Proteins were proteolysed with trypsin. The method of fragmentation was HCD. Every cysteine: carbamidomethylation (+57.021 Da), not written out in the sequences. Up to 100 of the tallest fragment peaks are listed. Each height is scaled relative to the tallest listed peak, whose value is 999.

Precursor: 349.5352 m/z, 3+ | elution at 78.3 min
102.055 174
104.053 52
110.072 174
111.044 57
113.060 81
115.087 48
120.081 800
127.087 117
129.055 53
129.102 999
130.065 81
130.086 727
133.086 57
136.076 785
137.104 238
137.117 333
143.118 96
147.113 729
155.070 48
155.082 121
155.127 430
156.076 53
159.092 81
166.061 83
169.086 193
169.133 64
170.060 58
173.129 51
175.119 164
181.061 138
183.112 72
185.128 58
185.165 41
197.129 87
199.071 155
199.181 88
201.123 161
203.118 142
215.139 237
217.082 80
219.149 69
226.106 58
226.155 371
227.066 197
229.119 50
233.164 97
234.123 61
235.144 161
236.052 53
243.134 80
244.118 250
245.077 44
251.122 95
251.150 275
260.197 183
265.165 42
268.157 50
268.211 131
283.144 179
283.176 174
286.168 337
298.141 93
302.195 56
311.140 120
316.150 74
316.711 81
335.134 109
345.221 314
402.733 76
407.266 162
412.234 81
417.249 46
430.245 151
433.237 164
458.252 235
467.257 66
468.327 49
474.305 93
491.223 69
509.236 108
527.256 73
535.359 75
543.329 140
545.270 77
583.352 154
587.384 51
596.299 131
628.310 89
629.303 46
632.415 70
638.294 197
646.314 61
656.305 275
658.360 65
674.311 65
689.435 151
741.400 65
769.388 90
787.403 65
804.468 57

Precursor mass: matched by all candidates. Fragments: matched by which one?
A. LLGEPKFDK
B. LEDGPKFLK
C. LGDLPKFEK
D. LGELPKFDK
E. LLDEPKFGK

B = LEDGPKFLK. Matched b and y ions per candidate: 2 for A, 13 for B, 2 for C, 2 for D and 2 for E.

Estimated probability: 99%
What each peak is:
- y1, 147.11
- y2, 260.20
- y3, 407.27
- y4, 535.36
- y5, 632.42
- y5++, 316.71
- y6, 689.44
- y6++, 345.22
- y7, 804.47
- y7++, 402.73
- y8++, 467.26
- b2, 243.13
- b7, 787.40
- y1-H2O, 129.10
- y1-NH3, 130.09
- y8-H2O++, 458.25
- b7-H2O, 769.39
- a2, 215.14
- int. GPK, 283.18
- int. GPKF, 430.25
- imm(E), 102.06
- imm(F), 120.08